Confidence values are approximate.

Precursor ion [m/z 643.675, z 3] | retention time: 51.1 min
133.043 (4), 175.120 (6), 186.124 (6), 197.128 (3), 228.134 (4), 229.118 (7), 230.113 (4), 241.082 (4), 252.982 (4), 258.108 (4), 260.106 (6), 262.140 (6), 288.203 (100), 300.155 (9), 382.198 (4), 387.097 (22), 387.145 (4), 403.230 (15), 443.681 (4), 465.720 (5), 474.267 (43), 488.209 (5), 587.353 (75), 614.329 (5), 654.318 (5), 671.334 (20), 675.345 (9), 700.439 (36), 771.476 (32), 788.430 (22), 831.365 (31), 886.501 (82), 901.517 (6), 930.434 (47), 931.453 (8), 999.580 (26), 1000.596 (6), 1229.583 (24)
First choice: GKQEEVC(cam)VIDALLADIR
Assignment confidence: almost certain, 99%
Modifications: carbamidomethylation on C7
Explained intensity: 83%
Protein: Inverted formin-2 (INF2, Q27J81)
Location: 965-981
Measured neutral mass: 1928.003 Da
Residues whose order the peaks leave open: G1-K2, Q3-V6
Explained peaks: 133.043 immonium C(cam), 175.120 y1, 186.124 b2, 229.118 internal-EV, 230.113 internal-QE-CO, 258.108 internal-QE, 260.106 internal-VC(cam), 288.203 y2, 300.155 internal-IDA, 403.230 y3, 465.720 b8++, 474.267 y4, 587.353 y5, 654.318 b6-NH3, 671.334 b6, 700.439 y6, 771.476 y7, 831.365 b7, 886.501 y8, 930.434 b8, 999.580 y9, 1229.583 b11

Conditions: The sample derives from Homo sapiens. Conditions of this sample: run type: fraction series; strain: MHCC97H; material: cells; health: hepatocellular carcinoma; method: Q Exactive, data-dependent LC-MS/MS; fraction: fraction 8. MS/MS fragmentation: HCD.